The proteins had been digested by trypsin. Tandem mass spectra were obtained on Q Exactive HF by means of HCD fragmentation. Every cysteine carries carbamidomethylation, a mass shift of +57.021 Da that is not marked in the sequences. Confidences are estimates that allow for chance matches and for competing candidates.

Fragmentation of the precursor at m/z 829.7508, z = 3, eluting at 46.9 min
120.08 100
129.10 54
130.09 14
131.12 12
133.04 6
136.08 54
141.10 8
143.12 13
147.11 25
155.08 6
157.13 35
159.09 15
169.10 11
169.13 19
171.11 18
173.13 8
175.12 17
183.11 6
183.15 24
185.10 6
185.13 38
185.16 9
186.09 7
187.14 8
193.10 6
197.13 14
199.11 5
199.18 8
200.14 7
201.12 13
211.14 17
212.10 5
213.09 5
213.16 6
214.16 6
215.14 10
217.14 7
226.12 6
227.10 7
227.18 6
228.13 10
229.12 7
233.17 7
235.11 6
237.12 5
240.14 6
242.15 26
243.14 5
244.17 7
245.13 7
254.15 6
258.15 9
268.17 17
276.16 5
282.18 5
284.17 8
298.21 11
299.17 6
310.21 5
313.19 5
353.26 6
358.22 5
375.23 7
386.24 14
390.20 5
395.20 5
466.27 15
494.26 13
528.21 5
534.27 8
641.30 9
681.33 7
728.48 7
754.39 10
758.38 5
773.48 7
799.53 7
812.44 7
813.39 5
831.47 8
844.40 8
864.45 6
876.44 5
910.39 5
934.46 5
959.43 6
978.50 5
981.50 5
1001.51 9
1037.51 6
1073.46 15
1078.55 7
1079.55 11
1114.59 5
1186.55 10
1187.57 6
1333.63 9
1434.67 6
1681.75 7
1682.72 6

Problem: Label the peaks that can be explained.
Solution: 147.11 y1 | 284.17 y2 | 534.27 y4 | 681.33 y5 | 844.40 y6 | 959.43 y7 | 1073.46 y8 | 1186.55 y9 | 1333.63 y10 | 1434.67 y11 | 1681.75 y13 | 185.13 b2 | 298.21 b3 | 129.10 y1-H2O | 130.09 y1-NH3 | 157.13 a2 | 240.14 int(GLS-H2O) | 258.15 int(GLS) | 268.17 int(PLG) | 120.08 imm. F | 133.04 imm. C(cam) | 136.08 imm. Y

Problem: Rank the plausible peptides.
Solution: ALLQPLGLSCTFINDYFSYHK
How sure: 0.99

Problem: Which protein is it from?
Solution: protein-arginine deiminase (PADI3, A0A8V0Z143), residues 652 to 672 (not unique: other genes encoding it, 2).

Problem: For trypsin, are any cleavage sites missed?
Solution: None were missed.

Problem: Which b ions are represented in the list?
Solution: b2 and b3.

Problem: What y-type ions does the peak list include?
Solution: y1, y2, y4, y5, y6, y7, y8, y9, y10, y11 and y13.